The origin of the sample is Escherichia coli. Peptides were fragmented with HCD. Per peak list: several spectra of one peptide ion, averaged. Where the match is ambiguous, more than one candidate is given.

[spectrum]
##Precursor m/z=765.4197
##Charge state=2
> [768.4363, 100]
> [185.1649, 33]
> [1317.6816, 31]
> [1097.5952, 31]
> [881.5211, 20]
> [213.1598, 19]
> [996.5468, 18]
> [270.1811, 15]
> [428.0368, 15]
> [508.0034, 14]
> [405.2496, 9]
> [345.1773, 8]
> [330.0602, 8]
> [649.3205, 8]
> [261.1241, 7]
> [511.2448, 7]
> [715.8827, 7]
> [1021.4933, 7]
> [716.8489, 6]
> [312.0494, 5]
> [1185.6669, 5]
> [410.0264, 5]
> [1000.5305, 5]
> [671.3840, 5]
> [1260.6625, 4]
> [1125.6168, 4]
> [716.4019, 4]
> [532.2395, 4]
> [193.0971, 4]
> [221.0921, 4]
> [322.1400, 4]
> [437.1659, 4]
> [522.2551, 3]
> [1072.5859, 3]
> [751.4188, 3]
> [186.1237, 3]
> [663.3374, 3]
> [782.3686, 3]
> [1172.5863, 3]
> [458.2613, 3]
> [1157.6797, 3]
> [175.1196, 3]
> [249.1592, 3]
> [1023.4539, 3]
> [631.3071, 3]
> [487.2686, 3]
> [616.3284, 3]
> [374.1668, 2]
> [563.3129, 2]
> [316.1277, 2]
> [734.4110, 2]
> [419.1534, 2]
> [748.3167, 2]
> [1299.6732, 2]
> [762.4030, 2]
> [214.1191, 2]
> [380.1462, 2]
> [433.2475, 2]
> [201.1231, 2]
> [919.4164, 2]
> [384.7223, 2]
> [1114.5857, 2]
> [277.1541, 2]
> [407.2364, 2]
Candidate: VIGYTDLPGRLPTQ 0.99
Mods: none
Elemental formula: C69H112N18O21
Theoretical neutral mass: 1528.8249 Da
Share of listed intensity explained: 71%
Bonds covered: 10 of 13
Fragment annotation: 185.16 a2; 193.10 internal GY-28; 213.16 b2; 221.09 internal GY; 270.18 b3; 322.14 internal GYT; 345.18 y3; 380.15 internal YTD; 384.72 y7(2+); 405.25 a4; 433.25 b4; 437.17 internal GYTD; 458.26 y4; 631.31 b6-18; 649.32 b6; 671.38 y6; 715.88 y13(2+); 734.41 a7; 762.40 b7; 768.44 y7; 881.52 y8; 996.55 y9; 1072.59 b10; 1097.60 y10; 1157.68 a11; 1185.67 b11; 1260.66 y11; 1299.67 y12-18; 1317.68 y12